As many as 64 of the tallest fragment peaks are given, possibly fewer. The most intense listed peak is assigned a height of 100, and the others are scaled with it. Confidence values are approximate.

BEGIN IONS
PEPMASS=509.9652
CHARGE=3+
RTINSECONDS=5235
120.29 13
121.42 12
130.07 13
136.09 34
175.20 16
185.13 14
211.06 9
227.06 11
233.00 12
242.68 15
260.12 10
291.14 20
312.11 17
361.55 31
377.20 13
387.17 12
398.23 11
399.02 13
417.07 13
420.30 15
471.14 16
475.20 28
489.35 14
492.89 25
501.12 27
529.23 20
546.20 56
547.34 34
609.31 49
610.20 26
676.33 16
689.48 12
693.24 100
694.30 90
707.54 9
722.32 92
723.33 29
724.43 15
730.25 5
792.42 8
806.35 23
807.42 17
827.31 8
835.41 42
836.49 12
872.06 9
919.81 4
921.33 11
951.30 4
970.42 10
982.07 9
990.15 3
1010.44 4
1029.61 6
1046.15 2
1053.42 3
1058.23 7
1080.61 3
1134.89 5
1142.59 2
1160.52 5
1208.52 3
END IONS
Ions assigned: 475.20: y3+, 546.20: y4+, 693.24: y5+, 806.35: y6+, 399.02: b3+, 609.31: b5+, 722.32: b6+, 361.55: b6++, 835.41: b7+, 529.23: y4-NH3+, 676.33: y5-NH3+, 610.20: b5+ isotope, 723.33: b6+ isotope, 836.49: b7+ isotope
Interpretation: ERLPLLIFANWR (98%)
Mods: none
Formula: C73H114N20O16
Calculated monoisotopic mass: 1526.8722 Da
Error: +1.0 ppm
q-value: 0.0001
Residues whose order the peaks leave open: E1-L3, P4-L5, N10-R12

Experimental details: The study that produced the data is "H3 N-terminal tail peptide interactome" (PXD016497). Sample source (organism): Xenopus laevis. Recorded for this sample: material: egg extract; extract: biotinylated H3.3 N-terminal tail peptide pull-down, streptavidin beads. Proteins were cut into peptides with trypsin. The instrument was Orbitrap Fusion, and the fragmentation method was HCD. Low-resolution MS/MS; allow 0.5 m/z on fragment masses.